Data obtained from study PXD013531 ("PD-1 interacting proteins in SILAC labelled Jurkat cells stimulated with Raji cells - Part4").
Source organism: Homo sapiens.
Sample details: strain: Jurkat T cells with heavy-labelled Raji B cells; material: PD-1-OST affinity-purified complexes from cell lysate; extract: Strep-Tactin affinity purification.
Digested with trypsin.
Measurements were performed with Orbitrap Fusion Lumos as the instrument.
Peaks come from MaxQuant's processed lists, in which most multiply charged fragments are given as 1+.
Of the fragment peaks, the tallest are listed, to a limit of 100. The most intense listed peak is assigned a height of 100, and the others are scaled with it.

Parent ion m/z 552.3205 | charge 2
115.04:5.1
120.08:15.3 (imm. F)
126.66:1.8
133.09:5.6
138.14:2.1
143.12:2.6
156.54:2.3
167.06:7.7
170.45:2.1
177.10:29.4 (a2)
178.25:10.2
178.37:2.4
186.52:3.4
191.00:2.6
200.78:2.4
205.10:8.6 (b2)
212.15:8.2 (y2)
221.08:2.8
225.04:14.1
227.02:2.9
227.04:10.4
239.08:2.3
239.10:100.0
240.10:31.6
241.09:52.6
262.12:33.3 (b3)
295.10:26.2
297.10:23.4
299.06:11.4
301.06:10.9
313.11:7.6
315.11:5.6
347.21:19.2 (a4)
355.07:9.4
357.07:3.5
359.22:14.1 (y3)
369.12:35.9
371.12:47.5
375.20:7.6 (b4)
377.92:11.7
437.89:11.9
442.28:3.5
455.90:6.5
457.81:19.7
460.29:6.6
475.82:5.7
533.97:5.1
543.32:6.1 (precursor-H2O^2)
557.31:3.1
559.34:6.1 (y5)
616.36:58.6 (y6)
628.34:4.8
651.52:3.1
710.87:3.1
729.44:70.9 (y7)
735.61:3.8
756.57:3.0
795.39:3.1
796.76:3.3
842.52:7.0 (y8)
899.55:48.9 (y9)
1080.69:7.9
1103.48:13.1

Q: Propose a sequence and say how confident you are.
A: GFGLLGSIFGK[Label:13C(6)15N(2)]
Confidence in the match: 0.99